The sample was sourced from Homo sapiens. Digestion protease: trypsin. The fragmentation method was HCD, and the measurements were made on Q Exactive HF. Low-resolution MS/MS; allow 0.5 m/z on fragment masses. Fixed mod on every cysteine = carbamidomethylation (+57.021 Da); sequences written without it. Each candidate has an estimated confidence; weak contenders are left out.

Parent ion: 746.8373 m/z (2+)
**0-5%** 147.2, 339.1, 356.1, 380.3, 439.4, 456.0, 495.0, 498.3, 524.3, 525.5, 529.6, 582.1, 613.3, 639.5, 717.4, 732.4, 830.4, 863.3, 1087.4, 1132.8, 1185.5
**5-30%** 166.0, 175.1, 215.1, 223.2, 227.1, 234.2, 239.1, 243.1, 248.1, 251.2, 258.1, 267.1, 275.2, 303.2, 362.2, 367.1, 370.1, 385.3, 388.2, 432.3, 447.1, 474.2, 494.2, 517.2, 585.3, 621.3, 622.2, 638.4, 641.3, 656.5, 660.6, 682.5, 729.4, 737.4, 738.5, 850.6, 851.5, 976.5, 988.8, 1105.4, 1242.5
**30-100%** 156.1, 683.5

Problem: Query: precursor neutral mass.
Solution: 1491.660 Da, i.e. (m/z − 1.00728) × 2.

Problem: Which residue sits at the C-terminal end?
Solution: The residue is histidine (H).

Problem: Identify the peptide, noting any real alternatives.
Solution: IHHELNQFCSAH
Certainty: 0.99
Not ruled out: none close

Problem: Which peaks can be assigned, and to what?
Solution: [(156.1, "y1"), (227.1, "y2"), (474.2, "y4"), (621.3, "y5"), (863.3, "y7"), (432.3, "y7(2+)"), (976.5, "y8"), (1105.4, "y9"), (1242.5, "y10"), (251.2, "b2"), (388.2, "b3"), (517.2, "b4"), (1087.4, "y9-H2O"), (370.1, "b3-H2O"), (223.2, "a2")]

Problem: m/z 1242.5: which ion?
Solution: m/z 1242.5 is identified as y10, representing the last 10 residues (HELNQFCSAH), charge 1+.

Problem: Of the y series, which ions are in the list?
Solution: y1, y2, y4, y5, y7, y8, y9 and y10.

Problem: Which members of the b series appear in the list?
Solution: b2, b3 and b4.